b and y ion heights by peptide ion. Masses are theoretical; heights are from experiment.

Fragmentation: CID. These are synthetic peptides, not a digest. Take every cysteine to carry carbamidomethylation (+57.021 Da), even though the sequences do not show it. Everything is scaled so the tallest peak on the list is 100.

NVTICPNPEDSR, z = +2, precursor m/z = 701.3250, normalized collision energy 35
214.119 7 b2+
262.151 6 y2+
315.166 5 b3+
359.162 1 y6++
377.178 2 y3+
428.250 8 b4+
487.703 12 y8++
506.221 1 y4+
544.245 2 y9++
588.281 15 b5+
594.769 29 y10++
603.273 7 y5+
644.304 5 y11++
685.334 2 b6+
717.316 2 y6+
799.377 3 b7+
814.369 55 y7+
896.429 1 b8+
974.400 100 y8+
1025.472 1 b9+
1087.484 18 y9+
1140.499 8 b10+
1188.531 26 y10+
1227.531 1 b11+
1287.600 1 y11+

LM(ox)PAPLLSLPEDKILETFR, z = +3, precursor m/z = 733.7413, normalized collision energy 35
212.121 1 y3++
261.127 4 b2+
322.187 1 y2+
333.184 1 y5++
358.180 1 b3+
389.727 1 y6++
423.235 1 y3+
429.217 1 b4+
453.774 1 y7++
511.287 1 y8++
526.269 1 b5+
552.278 1 y4+
624.335 1 y10++
665.362 1 y5+
680.877 1 y11++
711.389 1 b13++
778.446 1 y6+
780.935 1 y13++
824.473 1 b15++
837.477 1 y14++
839.470 1 b8+
886.004 8 y15++
906.541 1 y7+
921.522 1 y16++
939.518 1 b17++
952.554 1 b9+
970.049 100 y17++
1013.052 1 b18++
1021.568 1 y8+
1043.566 1 y18++
1049.606 1 b10+
1150.610 1 y9+
1178.649 1 b11+
1247.663 1 y10+
1293.676 1 b12+
1360.747 1 y11+
1447.779 1 y12+
1534.855 1 b14+
1560.863 1 y13+
1771.000 1 y15+

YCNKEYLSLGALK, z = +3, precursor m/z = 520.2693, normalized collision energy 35
147.113 1 y1+
166.121 1 y3++
251.173 1 y5++
260.197 3 y2+
283.623 1 b4++
294.689 5 y6++
324.101 12 b2+
331.234 3 y3+
348.145 6 b5++
351.231 7 y7++
388.255 45 y4+
429.676 19 b6++
432.763 4 y8++
438.144 2 b3+
497.284 2 y9++
501.340 30 y5+
529.734 4 b8++
561.332 2 y10++
566.239 4 b4+
586.276 6 b9++
588.372 100 y6+
614.787 2 b10++
618.353 46 y11++
650.306 4 b11++
695.282 11 b5+
698.369 26 y12++
701.456 25 y7+
706.848 3 b12++
858.345 16 b6+
864.519 6 y8+
971.429 5 b7+
993.562 2 y9+
1058.461 2 b8+
1121.656 1 y10+
1299.604 1 b11+

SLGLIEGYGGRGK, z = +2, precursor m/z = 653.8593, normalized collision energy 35
201.123 5 b2+
204.134 1 y2+
258.145 22 b3+
319.174 1 y6++
347.685 1 y7++
360.235 1 y3+
371.229 18 b4+
412.206 3 y8++
417.257 5 y4+
468.749 11 y9++
474.278 25 y5+
484.313 7 b5+
525.291 9 y10++
552.296 1 b11++
553.801 62 y11++
580.807 1 b12++
610.343 6 y12++
613.356 5 b6+
637.342 17 y6+
670.377 1 b7+
694.363 83 y7+
823.406 100 y8+
833.440 2 b8+
890.462 1 b9+
936.490 54 y9+
947.483 1 b10+
1049.574 3 y10+
1103.584 5 b11+
1106.595 14 y11+
1160.606 2 b12+

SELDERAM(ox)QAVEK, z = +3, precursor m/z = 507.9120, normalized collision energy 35
147.113 1 y1+
217.082 21 b2+
276.155 1 y2+
287.663 1 y5++
330.166 3 b3+
365.672 1 b6++
375.224 1 y3+
396.700 1 y7++
401.190 1 b7++
445.193 3 b4+
446.261 1 y4+
474.708 3 b8++
474.750 3 y8++
538.737 1 b9++
539.271 12 y9++
574.235 1 b5+
574.256 1 b10++
574.320 1 y5+
596.785 44 y10++
623.790 1 b11++
653.327 100 y11++
688.312 1 b12++
717.848 3 y12++
721.355 1 y6+
730.337 1 b6+
792.392 1 y7+
801.374 1 b7+
948.409 1 b8+
948.493 1 y8+
1077.536 1 y9+

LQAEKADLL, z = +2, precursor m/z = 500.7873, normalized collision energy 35
242.150 39 b2+
245.186 5 y2+
280.176 1 y5++
313.187 8 b3+
360.213 1 y3+
378.698 3 b7++
380.216 1 y7++
431.250 1 y4+
435.240 24 b8++
442.230 6 b4+
444.245 13 y8++
559.345 4 y5+
570.325 1 b5+
641.362 1 b6+
688.388 12 y6+
756.389 9 b7+
759.425 100 y7+
869.473 11 b8+
887.483 2 y8+

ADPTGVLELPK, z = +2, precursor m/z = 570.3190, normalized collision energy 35
187.071 1 b2+
244.166 2 y2+
284.124 1 b3+
300.192 1 y5++
357.250 2 y3+
378.237 1 y7++
385.172 2 b4+
442.193 1 b5+
477.287 100 y9++
486.292 3 y4+
534.800 2 y10++
541.262 7 b6+
599.376 7 y5+
654.346 3 b7+
698.445 1 y6+
755.466 5 y7+
783.388 3 b8+
856.514 2 y8+
896.472 4 b9+
953.567 4 y9+
993.525 1 b10+
1068.594 1 y10+